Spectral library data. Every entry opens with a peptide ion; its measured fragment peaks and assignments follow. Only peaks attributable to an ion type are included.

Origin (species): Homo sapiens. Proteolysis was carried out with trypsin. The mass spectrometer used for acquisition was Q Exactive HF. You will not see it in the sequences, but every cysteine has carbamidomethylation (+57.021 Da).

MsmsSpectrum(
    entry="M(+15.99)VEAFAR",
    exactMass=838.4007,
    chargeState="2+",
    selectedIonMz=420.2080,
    peak_list=[(102.055,59,"E immonium"),(112.087,43,"R-NH3 immonium"),(120.081,348,"F immonium"),(158.093,74,"y1-NH3"),(175.119,369,"y1"),(183.113,51,"b2-CH4SO"),(201.087,40,"int EA"),(219.116,975,"a2"),(229.130,50,"y2-NH3"),(246.155,203,"y2"),(247.111,83,"b2"),(312.154,75,"b3-CH4SO"),(376.151,51,"b3"),(388.207,81,"precursor-CH4SO(2+)"),(393.225,167,"y3"),(411.699,47,"precursor-NH3(2+)"),(464.261,547,"y4"),(575.292,148,"y5-H2O"),(593.304,1000,"y5")]
)
Posterior probability: 0.99

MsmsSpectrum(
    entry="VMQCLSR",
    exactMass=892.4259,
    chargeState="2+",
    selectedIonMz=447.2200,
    peak_list=[(101.072,125,"Q immonium"),(104.053,219,"M immonium"),(175.119,1000,"y1"),(203.121,664,"a2"),(262.152,154,"y2"),(375.235,144,"y3"),(535.264,510,"y4"),(663.323,644,"y5"),(794.368,309,"y6")]
)
Posterior probability: 0.99

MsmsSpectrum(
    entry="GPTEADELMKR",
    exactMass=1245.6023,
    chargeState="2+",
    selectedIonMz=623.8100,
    peak_list=[(127.087,844,"a2"),(155.082,804,"b2"),(175.119,1000,"y1"),(228.134,263,"a3"),(238.119,262,"b3-H2O"),(256.127,191,"b3"),(537.767,164,"y9-H2O(2+)"),(676.385,182,"y5"),(791.407,634,"y6"),(862.450,655,"y7"),(991.479,630,"y8"),(1092.520,630,"y9")]
)
Posterior probability: 0.99